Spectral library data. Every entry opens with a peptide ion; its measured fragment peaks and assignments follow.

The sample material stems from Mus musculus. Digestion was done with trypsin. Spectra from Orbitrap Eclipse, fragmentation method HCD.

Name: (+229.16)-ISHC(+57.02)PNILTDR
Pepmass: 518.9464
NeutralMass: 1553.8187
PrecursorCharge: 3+
masses: [110.071, 116.016, 116.071, 133.043, 158.092, 167.081, 175.119, 184.108, 197.103, 200.139, 212.103, 217.082, 228.134, 230.170, 248.181, 261.173, 270.179, 273.119, 280.165, 284.176, 290.146, 292.689, 315.259, 318.687, 325.187, 343.254, 344.213, 350.194, 364.191, 372.134, 374.167, 376.276, 386.296, 391.193, 400.275, 402.291, 412.276, 429.302, 430.286, 469.739, 487.251, 491.249, 491.281, 504.277, 514.261, 521.339, 539.350, 549.334, 567.345, 584.371, 617.361, 627.346, 636.366, 699.380, 714.378, 727.376, 731.404, 742.372, 811.431, 828.456, 879.453, 881.463, 882.462, 988.486]
heights: [53, 10, 5, 48, 12, 8, 60, 6, 4, 7, 43, 5, 6, 58, 7, 6, 45, 9, 11, 14, 6, 26, 23, 14, 21, 41, 4, 23, 11, 5, 10, 12, 5, 23, 4, 11, 19, 6, 100, 6, 4, 5, 6, 33, 4, 5, 43, 13, 60, 5, 22, 6, 10, 15, 9, 10, 24, 8, 6, 48, 4, 4, 5, 6]
ann: ["imm(H)", null, null, "imm(C(cam))", "y1-NH3", null, "y1", "int(PN-CO)", null, "int(NI-CO)", "int(PN)", "int(TD)", "int(NI)", "whole tag", null, null, null, "y2-NH3", null, "b3^2", "y2", null, "a1", null, "int(PNI)", "b1", null, null, "b4^2", "int(C(+57.02)PN)", "y3-NH3", null, null, "y3", null, "a2", "b2-H2O", null, "b2", "b6^2", "y4-NH3", null, null, "y4", null, null, "a3", "b3-H2O", "b3", null, "y5", null, null, "a4", "y6-NH3", "b4", "y6", null, "y7-NH3", "y7", null, null, null, "y8"]
Confidence: 0.99

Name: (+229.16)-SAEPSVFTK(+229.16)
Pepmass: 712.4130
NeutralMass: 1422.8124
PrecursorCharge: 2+
masses: [110.071, 120.081, 136.076, 159.113, 167.081, 173.149, 175.119, 175.156, 176.159, 181.575, 185.092, 186.153, 188.159, 230.170, 232.075, 248.180, 255.145, 266.150, 272.172, 273.212, 284.160, 289.207, 315.259, 317.202, 343.254, 360.244, 370.228, 376.276, 388.239, 402.218, 430.286, 473.292, 477.323, 489.287, 501.286, 517.282, 529.355, 600.355, 601.387, 614.335, 624.391, 630.402, 673.371, 683.356, 701.366, 703.408, 723.460, 750.416, 772.440, 782.424, 800.434, 810.492, 907.544, 919.508, 947.503, 1036.587, 1048.551, 1050.520, 1107.623, 1194.655, 1265.691, 1266.691, 1268.702, 1269.699]
heights: [4, 3, 9, 4, 4, 6, 5, 4, 6, 4, 6, 8, 10, 100, 4, 5, 7, 6, 3, 3, 5, 12, 4, 30, 5, 18, 3, 30, 29, 3, 7, 5, 21, 28, 6, 51, 4, 3, 4, 6, 25, 5, 7, 5, 18, 3, 7, 3, 12, 3, 11, 6, 34, 4, 8, 4, 3, 3, 4, 5, 7, 10, 8, 8]
ann: [null, "imm(F)", null, null, "int(PS-H2O)", null, null, null, null, null, "int(PS)", null, null, "whole tag", null, null, null, "int(PSV-H2O)", null, null, "int(PSV)", "a1", null, "b1", null, "a2", "b2-H2O", "y1", "b2", null, null, null, "y2", "a3", null, "b3", null, null, null, "b4", "y3", null, "a5", "b5-H2O", "b5", "precursor-H2O^2", "y4", null, "a6", "b6-H2O", "b6", "y5", "y6", "a7", "b7", "y7", "b8", null, "y8", null, null, null, null, null]
Confidence: 0.99

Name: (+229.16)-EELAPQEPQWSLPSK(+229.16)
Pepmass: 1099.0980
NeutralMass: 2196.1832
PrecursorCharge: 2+
masses: [110.071, 115.087, 136.076, 159.092, 173.149, 175.156, 176.159, 181.574, 186.153, 188.159, 198.124, 209.092, 213.087, 226.118, 229.167, 230.170, 233.128, 240.134, 248.181, 261.123, 283.140, 284.124, 301.207, 315.259, 324.119, 331.218, 343.254, 352.161, 355.161, 359.213, 370.172, 376.276, 389.182, 416.234, 455.261, 460.260, 463.307, 465.245, 466.229, 483.256, 488.255, 505.318, 515.339, 554.329, 560.360, 568.365, 573.344, 582.324, 601.339, 604.386, 625.387, 644.381, 672.376, 675.423, 684.424, 694.408, 712.418, 797.508, 825.502, 887.502, 924.570, 998.534, 1027.532, 1275.676]
heights: [3, 4, 3, 2, 4, 2, 4, 6, 5, 7, 4, 2, 3, 22, 3, 100, 7, 2, 3, 5, 8, 5, 3, 22, 3, 5, 23, 6, 5, 10, 9, 22, 8, 3, 6, 7, 4, 6, 3, 5, 23, 11, 2, 4, 16, 3, 5, 3, 13, 4, 3, 3, 11, 12, 5, 3, 15, 7, 11, 15, 6, 3, 2, 7]
ann: [null, null, null, "imm(W)", null, null, null, null, null, null, null, null, null, null, null, "whole tag", null, null, null, null, null, null, null, null, null, "a1", null, null, "int(PQE)", "b1", null, "y1", null, null, null, "a2", "y2", null, null, null, "b2", null, null, null, "y3", null, "a3", null, "b3", null, null, "a4", "b4", null, null, null, null, null, null, null, null, null, null, null]
Confidence: 0.99

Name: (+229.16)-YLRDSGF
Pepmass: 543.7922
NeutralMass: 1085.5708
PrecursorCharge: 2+
masses: [112.087, 115.087, 120.081, 136.076, 166.086, 175.119, 177.102, 181.577, 186.153, 188.160, 203.066, 223.108, 228.171, 230.170, 253.166, 255.109, 331.713, 340.718, 353.234, 359.210, 359.703, 365.239, 368.193, 380.714, 387.272, 389.226, 393.234, 394.213, 418.745, 441.748, 461.254, 470.259, 478.323, 506.318, 514.319, 523.344, 547.284, 564.242, 581.268, 586.340, 617.398, 645.393, 685.409, 688.435, 694.353, 700.383, 710.348, 760.420, 781.385, 782.384, 784.395, 799.452, 819.456, 847.452, 857.415, 904.473, 911.428, 914.438, 928.453, 928.521, 929.452, 929.521, 931.462, 931.531]
heights: [4, 5, 24, 6, 24, 14, 6, 4, 3, 4, 3, 12, 3, 28, 7, 5, 9, 10, 14, 4, 6, 8, 5, 4, 7, 20, 28, 5, 6, 4, 4, 100, 4, 21, 3, 9, 3, 7, 4, 7, 4, 16, 6, 3, 8, 19, 4, 41, 8, 12, 9, 3, 3, 9, 9, 9, 5, 6, 22, 5, 30, 7, 24, 7]
ann: ["imm(R-NH3)", null, "imm(F)", "imm(Y)", "y1", null, null, null, null, null, null, "y2", null, "whole tag", null, null, null, null, null, null, null, "a1", null, "b4-NH3^2", null, "b4^2", "b1", null, null, null, "b6^2", null, "a2", "b2", null, null, null, "y5-NH3", "y5", null, null, "b3-NH3", null, null, "y6", null, null, "b4-NH3", null, null, null, null, null, "b5-NH3", null, "b6-NH3", null, null, null, null, null, null, null, null]
Confidence: 0.90

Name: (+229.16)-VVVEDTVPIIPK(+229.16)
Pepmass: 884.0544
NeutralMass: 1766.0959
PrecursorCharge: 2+
masses: [110.071, 120.081, 136.076, 173.149, 175.119, 175.156, 176.159, 181.571, 181.578, 183.113, 183.149, 186.153, 188.159, 197.128, 201.123, 209.103, 211.144, 221.103, 229.167, 230.170, 235.119, 247.197, 248.180, 273.212, 287.191, 301.243, 313.244, 315.259, 317.202, 328.254, 329.238, 331.254, 343.254, 376.275, 400.275, 400.311, 428.306, 457.297, 473.297, 473.328, 489.359, 490.319, 500.339, 518.277, 527.375, 528.333, 557.349, 560.359, 586.412, 599.407, 627.402, 628.884, 656.417, 740.485, 771.443, 796.547, 853.568, 854.480, 872.491, 943.562, 952.636, 953.547, 971.557, 992.453]
heights: [31, 8, 10, 5, 7, 3, 5, 9, 4, 2, 7, 6, 8, 3, 3, 6, 7, 3, 3, 100, 3, 3, 12, 3, 2, 12, 2, 3, 4, 2, 21, 6, 3, 27, 3, 3, 16, 4, 2, 41, 5, 3, 4, 3, 7, 15, 4, 7, 5, 5, 23, 3, 4, 18, 15, 5, 11, 7, 12, 2, 5, 4, 7, 4]
ann: [null, null, null, null, null, null, null, null, null, null, null, null, null, null, null, null, null, null, null, "whole tag", null, null, null, null, null, "a1", null, null, null, null, "b1", null, null, "y1", null, "a2", "b2", null, null, "y2", null, "y7-NH3^2", null, null, "b3", null, null, null, "y3", null, null, null, "b4", null, "b5", "y5", null, "b6-H2O", "b6", "a7", null, "b7-H2O", "b7", null]
Confidence: 0.99

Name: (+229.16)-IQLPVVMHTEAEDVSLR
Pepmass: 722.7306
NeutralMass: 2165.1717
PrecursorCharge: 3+
masses: [110.071, 120.081, 158.092, 169.133, 173.128, 175.119, 181.577, 186.112, 195.088, 197.128, 200.103, 214.107, 221.103, 230.170, 231.097, 239.114, 246.156, 248.181, 269.107, 271.176, 273.212, 285.144, 288.203, 296.197, 315.259, 316.114, 341.228, 343.254, 358.209, 375.235, 376.276, 377.239, 443.318, 471.313, 474.303, 481.254, 556.402, 569.778, 584.397, 589.330, 681.449, 708.355, 718.372, 752.523, 780.518, 789.410, 807.422, 824.441, 851.591, 879.586, 900.441, 918.452, 961.499, 975.473, 1001.488, 1010.626, 1019.499, 1029.484, 1032.536, 1138.548, 1156.558, 1287.598, 1387.669, 1583.789]
heights: [84, 6, 7, 7, 4, 33, 4, 8, 7, 8, 5, 12, 5, 45, 4, 10, 7, 15, 14, 7, 4, 7, 5, 5, 13, 4, 8, 24, 4, 6, 10, 5, 4, 68, 40, 4, 15, 8, 100, 12, 10, 5, 5, 14, 57, 18, 4, 19, 8, 35, 4, 21, 10, 4, 5, 17, 39, 4, 8, 6, 18, 8, 4, 4]
ann: ["imm(H)", null, "y1-NH3", "int(PV-CO)", null, "y1", null, null, null, "int(PV)", null, null, "int(HT-H2O)", "whole tag", "int(TE)", "int(HT)", null, null, "int(MH)", "y2-NH3", null, null, "y2", "int(PVV)", "a1", "int(AED)", null, "b1", "y3-NH3", "y3", null, null, "a2", "b2", "y4", null, "a3", "y10-H2O^2", "b3", "y5", "b4", null, "y6", "a5", "b5", "y7", null, null, "a6", "b6", "y8-H2O", "y8", null, null, "y9-H2O", "b7", "y9", null, null, "y10-H2O", "y10", "y11", null, null]
Confidence: 0.99